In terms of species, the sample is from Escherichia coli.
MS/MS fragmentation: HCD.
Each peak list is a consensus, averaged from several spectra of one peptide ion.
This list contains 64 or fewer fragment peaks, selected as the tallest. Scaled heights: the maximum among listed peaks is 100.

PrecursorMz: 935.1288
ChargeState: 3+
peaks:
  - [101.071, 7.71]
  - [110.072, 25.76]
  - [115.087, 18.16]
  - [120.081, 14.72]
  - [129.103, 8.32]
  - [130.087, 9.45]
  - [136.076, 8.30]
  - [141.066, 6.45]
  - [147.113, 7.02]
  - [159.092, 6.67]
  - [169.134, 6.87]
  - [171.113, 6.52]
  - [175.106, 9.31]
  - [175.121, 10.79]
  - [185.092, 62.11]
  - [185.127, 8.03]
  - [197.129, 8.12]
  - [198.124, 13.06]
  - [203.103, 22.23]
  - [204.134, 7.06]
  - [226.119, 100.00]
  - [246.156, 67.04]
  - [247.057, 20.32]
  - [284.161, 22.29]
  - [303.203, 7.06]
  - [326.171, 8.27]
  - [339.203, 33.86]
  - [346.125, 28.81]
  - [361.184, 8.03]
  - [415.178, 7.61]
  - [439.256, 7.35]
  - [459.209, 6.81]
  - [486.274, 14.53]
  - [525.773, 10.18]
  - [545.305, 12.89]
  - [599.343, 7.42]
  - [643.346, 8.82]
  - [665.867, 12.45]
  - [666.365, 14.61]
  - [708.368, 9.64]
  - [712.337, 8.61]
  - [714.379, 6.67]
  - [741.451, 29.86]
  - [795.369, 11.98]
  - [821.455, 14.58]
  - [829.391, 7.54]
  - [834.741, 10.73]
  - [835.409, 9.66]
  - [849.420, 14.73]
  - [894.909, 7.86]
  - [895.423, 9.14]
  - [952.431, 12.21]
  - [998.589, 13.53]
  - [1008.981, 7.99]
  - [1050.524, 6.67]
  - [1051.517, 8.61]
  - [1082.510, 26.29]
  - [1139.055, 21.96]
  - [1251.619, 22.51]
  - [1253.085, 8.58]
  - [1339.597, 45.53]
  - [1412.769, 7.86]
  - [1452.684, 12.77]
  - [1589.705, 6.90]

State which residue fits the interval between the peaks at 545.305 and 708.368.
Observed difference: 163.063. Matching residue: tyrosine (Y). Residue mass: 163.063.

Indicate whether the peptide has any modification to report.
Yes, specifically propionamide on C16.

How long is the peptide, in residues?
25 residues.

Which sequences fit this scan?
1. TTVPQIFIDAQHIGGC[Propionamide]DDLYALDAR	99%

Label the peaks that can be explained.
- 175.121: y1
- 246.156: y2
- 361.184: y3
- 545.305: y5
- 708.368: y6
- 821.455: y7
- 1051.517: y9
- 1339.597: y12
- 1452.684: y13
- 795.369: y14++
- 952.431: y17++
- 1008.981: y18++
- 1082.510: y19++
- 1139.055: y20++
- 1251.619: y22++
- 834.741: y22+++
- 203.103: b2
- 185.092: b2-H2O
- 284.161: b3-H2O
- 175.106: a2
- 169.134: VP-CO internal
- 171.113: IG internal
- 185.127: AL internal
- 197.129: VP internal
- 198.124: PQ-CO internal
- 226.119: PQ internal
- 339.203: PQI internal
- 486.274: PQIF internal
- 714.379: PQIFID internal
- 101.071: Imm-Q
- 110.072: Imm-H
- 120.081: Imm-F
- 136.076: Imm-Y